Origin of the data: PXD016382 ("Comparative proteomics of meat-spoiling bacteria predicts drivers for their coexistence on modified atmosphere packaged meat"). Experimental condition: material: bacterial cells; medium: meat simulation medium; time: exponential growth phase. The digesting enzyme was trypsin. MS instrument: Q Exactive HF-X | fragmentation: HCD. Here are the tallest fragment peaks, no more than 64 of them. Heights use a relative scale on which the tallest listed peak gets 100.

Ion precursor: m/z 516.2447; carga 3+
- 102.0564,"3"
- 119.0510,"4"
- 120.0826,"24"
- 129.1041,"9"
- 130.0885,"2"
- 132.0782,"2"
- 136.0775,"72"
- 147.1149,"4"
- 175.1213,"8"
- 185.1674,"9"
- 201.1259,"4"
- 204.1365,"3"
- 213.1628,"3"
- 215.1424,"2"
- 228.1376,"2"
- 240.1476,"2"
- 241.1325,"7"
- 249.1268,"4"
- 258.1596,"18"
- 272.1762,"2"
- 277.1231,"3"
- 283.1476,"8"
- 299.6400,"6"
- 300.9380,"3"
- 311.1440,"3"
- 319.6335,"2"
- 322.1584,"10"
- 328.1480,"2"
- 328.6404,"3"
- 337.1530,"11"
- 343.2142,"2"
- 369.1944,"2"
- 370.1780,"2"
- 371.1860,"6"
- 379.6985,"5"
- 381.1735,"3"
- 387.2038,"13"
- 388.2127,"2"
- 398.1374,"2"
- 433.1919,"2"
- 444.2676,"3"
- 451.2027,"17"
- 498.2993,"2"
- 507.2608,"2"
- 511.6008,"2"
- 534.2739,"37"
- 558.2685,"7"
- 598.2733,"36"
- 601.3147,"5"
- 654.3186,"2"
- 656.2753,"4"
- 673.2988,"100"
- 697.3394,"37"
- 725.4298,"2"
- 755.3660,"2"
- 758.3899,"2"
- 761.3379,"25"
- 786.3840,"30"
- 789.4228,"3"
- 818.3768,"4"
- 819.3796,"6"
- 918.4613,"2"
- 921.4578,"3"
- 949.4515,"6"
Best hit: TREGNDLYFEM[+15.9949]R
Certainty: 0.99
Modifications: oxidation on M11 | Source protein: ATP synthase subunit beta (atpD, A0AAW8R8P2) | Residues: 196-207 | Species: Carnobacterium divergens | Precursor neutral mass: 1545.712 Da
Interpreted peaks:
b(6)	673.2988
imm Y	136.0775
y(5)-CH4SO	697.3394
y(4)-CH4SO	534.2739
y(4)	598.2733
b(7)	786.3840
y(5)	761.3379
imm F	120.0826
b(2)	258.1596
y(3)	451.2027
b(3)	387.2038
b(6)²⁺	337.1530
y(2)	322.1584
y(1)	175.1213
internal YF-CO	283.1476
b(2)-NH3	241.1325
b(5)	558.2685
b(8)	949.4515
y(4)²⁺	299.6400
internal FE-CO	249.1268
b(6)-NH3	656.2753
a(8)	921.4578
b(6)-NH3²⁺	328.6404
internal YF	311.1440
y(5)²⁺	381.1735
imm E	102.0564
internal FE	277.1231
b(6)-H2O²⁺	328.1480
b(3)-H2O	369.1944
a(7)	758.3899
b(3)-NH3	370.1780
y(3)-H2O	433.1919
b(2)-H2O	240.1476